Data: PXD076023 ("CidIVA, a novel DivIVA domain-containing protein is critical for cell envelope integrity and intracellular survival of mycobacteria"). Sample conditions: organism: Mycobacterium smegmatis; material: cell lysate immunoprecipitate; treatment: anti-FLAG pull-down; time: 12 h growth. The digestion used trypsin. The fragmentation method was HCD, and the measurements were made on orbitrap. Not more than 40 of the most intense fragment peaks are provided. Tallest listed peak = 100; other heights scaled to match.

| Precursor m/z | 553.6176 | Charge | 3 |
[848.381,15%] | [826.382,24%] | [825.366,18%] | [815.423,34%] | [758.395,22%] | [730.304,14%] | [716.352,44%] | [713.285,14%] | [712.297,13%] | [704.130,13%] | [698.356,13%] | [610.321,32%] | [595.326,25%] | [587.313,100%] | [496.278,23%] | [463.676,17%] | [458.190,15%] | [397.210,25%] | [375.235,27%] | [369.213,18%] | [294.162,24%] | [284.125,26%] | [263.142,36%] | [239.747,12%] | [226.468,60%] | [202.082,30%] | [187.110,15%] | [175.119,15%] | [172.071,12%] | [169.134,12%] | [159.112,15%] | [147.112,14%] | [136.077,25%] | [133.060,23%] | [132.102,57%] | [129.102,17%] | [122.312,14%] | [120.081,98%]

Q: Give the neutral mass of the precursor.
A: By the relation M = (m/z − 1.00728) × 3, M is 1657.831 Da.

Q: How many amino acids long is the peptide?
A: 15 residues in total.

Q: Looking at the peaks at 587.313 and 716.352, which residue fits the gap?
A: gap=129.039; residue=glutamate (E); residue mass=129.043

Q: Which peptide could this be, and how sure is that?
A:
1) PADIVNFSVEPDVTR | 99%

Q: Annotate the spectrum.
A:
* 587.313 = y5
* 120.081 = immonium F
* 716.352 = y6
* 815.423 = y7
* 610.321 = b6
* 375.235 = y3
* 284.125 = b3
* 397.210 = b4
* 294.162 = y5 2+
* 496.278 = b5
* 369.213 = a4
* 187.110 = int. SV
* 175.119 = y1
* 159.112 = int. SV-CO
* 698.356 = y6-H2O

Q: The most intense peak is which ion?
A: At m/z 587.313 the ion is y5, which denotes the last 5 residues (PDVTR), charge 1+.

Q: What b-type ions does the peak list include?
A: b3, b4, b5 and b6.

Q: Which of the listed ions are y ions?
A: y1, y3, y5, y6 and y7.